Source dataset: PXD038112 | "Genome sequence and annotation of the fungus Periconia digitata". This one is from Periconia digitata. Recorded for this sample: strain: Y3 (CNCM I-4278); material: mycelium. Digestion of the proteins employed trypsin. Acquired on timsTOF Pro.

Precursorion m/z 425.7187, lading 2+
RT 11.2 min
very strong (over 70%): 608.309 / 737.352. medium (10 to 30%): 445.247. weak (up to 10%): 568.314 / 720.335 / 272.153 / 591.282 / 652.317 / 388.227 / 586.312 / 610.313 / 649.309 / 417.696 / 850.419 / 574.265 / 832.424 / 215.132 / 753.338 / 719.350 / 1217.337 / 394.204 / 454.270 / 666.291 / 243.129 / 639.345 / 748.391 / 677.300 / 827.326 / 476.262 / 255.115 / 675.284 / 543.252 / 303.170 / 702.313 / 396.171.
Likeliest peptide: IEYGVNR
Posterior probability: 0.99
Mods: none | Theoretical neutral mass: 849.4345 Da | Error: -13.6 ppm | Explained intensity: 78% | Backbone bonds with an ion: 4 of 6 | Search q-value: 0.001 | Protein: Glutathione S-transferase (PDIGIT_LOCUS6126, A0A9W4UBX3) | Position in protein: 140-146 | Order not fixed by the main ion series: V5-R7
Identified fragments: 388.23 (y3) | 445.25 (y4) | 591.28 (y5-NH3) | 608.31 (y5) | 719.35 (y6-H2O) | 720.34 (y6-NH3) | 737.35 (y6)